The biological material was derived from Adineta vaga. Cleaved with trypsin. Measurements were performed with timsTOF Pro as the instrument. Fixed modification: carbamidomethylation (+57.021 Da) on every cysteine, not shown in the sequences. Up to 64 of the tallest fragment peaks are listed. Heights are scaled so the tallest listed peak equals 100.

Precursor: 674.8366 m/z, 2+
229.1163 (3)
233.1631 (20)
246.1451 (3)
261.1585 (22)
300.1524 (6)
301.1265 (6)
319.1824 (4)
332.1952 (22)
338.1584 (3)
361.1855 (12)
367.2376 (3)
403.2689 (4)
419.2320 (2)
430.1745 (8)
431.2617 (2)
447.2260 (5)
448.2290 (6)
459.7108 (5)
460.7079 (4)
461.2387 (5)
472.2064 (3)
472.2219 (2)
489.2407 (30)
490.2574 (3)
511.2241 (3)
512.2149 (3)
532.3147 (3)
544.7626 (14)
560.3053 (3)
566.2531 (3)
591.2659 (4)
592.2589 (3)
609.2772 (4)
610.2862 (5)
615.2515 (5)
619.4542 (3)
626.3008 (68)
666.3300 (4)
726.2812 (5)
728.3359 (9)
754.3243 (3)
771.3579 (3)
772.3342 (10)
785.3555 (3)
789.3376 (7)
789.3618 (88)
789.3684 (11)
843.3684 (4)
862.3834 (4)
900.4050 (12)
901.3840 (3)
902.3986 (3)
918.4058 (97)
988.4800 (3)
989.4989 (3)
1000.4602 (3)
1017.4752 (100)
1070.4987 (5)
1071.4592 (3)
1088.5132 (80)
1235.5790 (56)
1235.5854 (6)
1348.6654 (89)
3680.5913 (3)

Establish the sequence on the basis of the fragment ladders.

Precursor at m/z 674.8366 and 2+, hence neutral mass 1347.659 Da.

We read the y series from the C-terminus, starting from water plus a proton (19.018):
y ion 361.1855: +342.1677 = possibly R + W (order not shown)
y ion 489.2407: +128.0552 = Q
y ion 626.3008: +137.0601 = H
y ion 789.3618: +163.0610 = Y
y ion 918.4058: +129.0440 = E
y ion 1017.4752: +99.0694 = V
y ion 1088.5132: +71.0380 = A
y ion 1235.5790: +147.0658 = F
From the last y ion to the whole peptide (MH+): 113.09 = L/I

Take a proton (1.007) as the start and read the b series from the N-terminus:
b2 261.1585: +260.1512 = possibly F + L/I (order not shown)
b3 332.1952: +71.0367 = A
b4 431.2617: +99.0665 = V
b5 560.3053: +129.0436 = E
b ion 988.4800: +428.1747 = residues left unassigned
MH+ minus water minus the last b ion: 342.18 = possibly R + W (order not shown)

Together the steps give LFAVEYHQ[342.1677 Da], with each open stretch written as its mass. L is written for L/I.

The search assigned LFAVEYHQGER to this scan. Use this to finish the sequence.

342.1677 Da is GER, whose residues add up to 342.165.
Total: 1347.657 Da calculated, 1347.659 Da from the precursor.

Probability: 99%
Marked peaks: 361.1855: y3+, 489.2407: y4+, 626.3008: y5+, 789.3618: y6+, 918.4058: y7+, 459.7108: y7++, 1017.4752: y8+, 1088.5132: y9+, 544.7626: y9++, 1235.5790: y10+, 261.1585: b2+, 332.1952: b3+, 431.2617: b4+, 560.3053: b5+, 988.4800: b8+, 472.2219: y4-NH3+, 609.2772: y5-NH3+, 771.3579: y6-H2O+, 772.3342: y6-NH3+, 900.4050: y7-H2O+, 901.3840: y7-NH3+, 1000.4602: y8-NH3+, 1070.4987: y9-H2O+, 233.1631: a2+, 403.2689: a4+, 532.3147: a5+, 666.3300: parent-NH3++, 1348.6654: parent+, 229.1163: int(VE), 300.1524: int(AVE), 301.1265: int(YH), 430.1745: int(EYH), 447.2260: int(FAVE)